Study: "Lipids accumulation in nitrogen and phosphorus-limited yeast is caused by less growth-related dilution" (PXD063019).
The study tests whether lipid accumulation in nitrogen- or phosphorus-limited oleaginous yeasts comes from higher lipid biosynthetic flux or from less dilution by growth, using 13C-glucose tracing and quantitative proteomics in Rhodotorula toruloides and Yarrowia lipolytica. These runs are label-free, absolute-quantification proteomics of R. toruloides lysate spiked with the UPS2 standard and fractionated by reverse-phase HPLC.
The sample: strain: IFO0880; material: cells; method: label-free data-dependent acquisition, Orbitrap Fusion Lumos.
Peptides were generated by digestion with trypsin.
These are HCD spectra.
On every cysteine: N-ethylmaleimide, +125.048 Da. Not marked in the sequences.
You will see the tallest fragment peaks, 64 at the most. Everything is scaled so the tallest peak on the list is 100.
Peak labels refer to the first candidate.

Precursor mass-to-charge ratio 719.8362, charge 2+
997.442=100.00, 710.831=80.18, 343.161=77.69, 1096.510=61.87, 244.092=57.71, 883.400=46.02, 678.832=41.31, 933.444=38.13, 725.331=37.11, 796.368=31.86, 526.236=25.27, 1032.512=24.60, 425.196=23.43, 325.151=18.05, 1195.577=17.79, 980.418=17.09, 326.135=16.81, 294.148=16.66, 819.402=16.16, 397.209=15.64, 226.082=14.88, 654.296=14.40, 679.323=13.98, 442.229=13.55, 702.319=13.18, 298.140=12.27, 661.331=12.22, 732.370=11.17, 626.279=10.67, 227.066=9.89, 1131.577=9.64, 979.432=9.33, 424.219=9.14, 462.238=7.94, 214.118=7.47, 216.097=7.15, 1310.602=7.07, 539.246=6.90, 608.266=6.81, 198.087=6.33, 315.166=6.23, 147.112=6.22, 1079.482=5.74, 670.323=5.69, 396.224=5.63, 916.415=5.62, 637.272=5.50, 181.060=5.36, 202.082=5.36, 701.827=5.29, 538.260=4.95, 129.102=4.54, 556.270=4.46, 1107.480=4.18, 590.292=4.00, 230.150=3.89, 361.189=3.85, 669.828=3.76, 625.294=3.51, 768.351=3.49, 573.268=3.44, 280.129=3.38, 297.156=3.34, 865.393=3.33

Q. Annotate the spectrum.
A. y1 +K = 147.112; y2 +M[+15.9949] = 294.148; y4 +TM = 526.236; y5 +Q = 654.296; y6 +A = 725.331; y7 +A = 796.368; y8 +S = 883.400; y9 +N = 997.442; y10 +V = 1096.510; y11 +V = 1195.577; y12 +D = 1310.602; b2 +QD = 244.092; b3 +V = 343.161; b4 +V = 442.229; b5 +N = 556.270; y1-18 = 129.102; y2-64 = 230.150; y3-64 = 361.189; y4-64 = 462.238; y5-64 = 590.292; y5-17 = 637.272; y6-64 = 661.331; y7-64 = 732.370; y8-64 = 819.402; y8-18 = 865.393; y9-64 = 933.444; y9-18 = 979.432; y9-17 = 980.418; y10-64 = 1032.512; y10-17 = 1079.482; y11-64 = 1131.577; b2-18 = 226.082; b2-17 = 227.066; b3-18 = 325.151; b3-17 = 326.135; b4-18 = 424.219; b5-18 = 538.260; b5-17 = 539.246; b6-18 = 625.294; b6-17 = 626.279; b8-17 = 768.351; a2 = 216.097; a3 = 315.166; precursor-18^2+ = 710.831; internal NS = 202.082; internal VN = 214.118

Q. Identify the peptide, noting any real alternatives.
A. QDVVNSAAQTMM[+15.9949]K
Confidence: 0.98

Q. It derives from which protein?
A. RHTO0S28e01530g1_1 (RHTO0S_28e01530g, A0A061BRF8, Rhodotorula toruloides), residues 222 to 234 (not unique: other genes encoding it, 1).

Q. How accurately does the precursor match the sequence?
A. m/z calculated: 719.8369. Resulting error: -0.9 ppm.

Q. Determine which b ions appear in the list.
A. b2, b3, b4 and b5.